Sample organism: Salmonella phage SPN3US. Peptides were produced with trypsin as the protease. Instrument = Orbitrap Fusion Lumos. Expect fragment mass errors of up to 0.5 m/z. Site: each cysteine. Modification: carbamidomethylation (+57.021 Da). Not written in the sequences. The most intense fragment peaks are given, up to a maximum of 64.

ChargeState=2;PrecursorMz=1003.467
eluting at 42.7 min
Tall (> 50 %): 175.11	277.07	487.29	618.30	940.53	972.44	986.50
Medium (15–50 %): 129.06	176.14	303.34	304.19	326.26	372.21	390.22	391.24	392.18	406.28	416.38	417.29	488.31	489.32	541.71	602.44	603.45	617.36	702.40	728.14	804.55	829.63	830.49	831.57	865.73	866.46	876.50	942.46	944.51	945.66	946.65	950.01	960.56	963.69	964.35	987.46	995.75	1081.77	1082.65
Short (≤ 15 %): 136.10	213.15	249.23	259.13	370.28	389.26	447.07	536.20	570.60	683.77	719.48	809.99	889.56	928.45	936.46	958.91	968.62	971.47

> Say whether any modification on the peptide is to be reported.
Yes, the peptide bears oxidation on M1.

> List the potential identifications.
M[Oxidation]EIYENEHDQVDAIKR
Conf.: 0.99

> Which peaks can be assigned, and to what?
mz,ion
175.11,y1
277.07,b2
487.29,y4
390.22,b3
416.38,y3
944.51,y8
829.63,y7
372.21,b3-H2O
602.44,y5
303.34,y2
259.13,b2-H2O
136.10,Imm-Y

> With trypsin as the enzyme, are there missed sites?
1 missed: after K15.

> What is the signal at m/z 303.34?
m/z 303.34 represents y2, namely the last 2 residues (KR), charge 1+.